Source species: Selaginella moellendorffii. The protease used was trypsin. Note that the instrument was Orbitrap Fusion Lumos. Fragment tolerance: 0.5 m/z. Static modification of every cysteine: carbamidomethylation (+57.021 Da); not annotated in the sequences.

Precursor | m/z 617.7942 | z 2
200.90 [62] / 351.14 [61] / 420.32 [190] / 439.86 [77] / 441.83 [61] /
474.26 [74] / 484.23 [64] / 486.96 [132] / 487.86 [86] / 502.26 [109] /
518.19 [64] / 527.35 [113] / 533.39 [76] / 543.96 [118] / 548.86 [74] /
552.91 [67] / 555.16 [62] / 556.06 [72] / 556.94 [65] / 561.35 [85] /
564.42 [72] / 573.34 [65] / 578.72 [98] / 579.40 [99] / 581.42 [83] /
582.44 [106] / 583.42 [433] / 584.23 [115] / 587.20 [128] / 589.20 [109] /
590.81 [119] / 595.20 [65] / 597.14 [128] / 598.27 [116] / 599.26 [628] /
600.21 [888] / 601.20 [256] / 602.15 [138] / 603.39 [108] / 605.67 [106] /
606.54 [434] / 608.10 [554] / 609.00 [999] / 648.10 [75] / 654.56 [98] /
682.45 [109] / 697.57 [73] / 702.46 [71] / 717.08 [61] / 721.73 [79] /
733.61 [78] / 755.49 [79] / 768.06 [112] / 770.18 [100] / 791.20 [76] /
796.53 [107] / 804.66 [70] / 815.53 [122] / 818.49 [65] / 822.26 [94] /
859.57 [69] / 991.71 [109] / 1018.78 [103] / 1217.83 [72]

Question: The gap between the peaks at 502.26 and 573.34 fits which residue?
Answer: Gap: 71.08 | Match: alanine (A) | Residue mass: 71.04

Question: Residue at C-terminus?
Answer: Lysine, i.e. K.

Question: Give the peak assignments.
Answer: 420.32 -> y4, 533.39 -> y5 +L, 733.61 -> y7 +AE, 804.66 -> y8 +A, 561.35 -> y11++ +STE, 502.26 -> b5, 573.34 -> b6 +A, 702.46 -> b7 +E, 815.53 -> b8 +L, 484.23 -> b5-H2O, 474.26 -> a5, 609.00 -> prec-H2O++

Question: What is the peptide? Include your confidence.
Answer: [Acetyl]-ASTEAAELDTGK
Est. probability: 0.98

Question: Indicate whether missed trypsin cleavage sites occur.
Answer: None present.

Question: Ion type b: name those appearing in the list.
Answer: b5, b6, b7 and b8.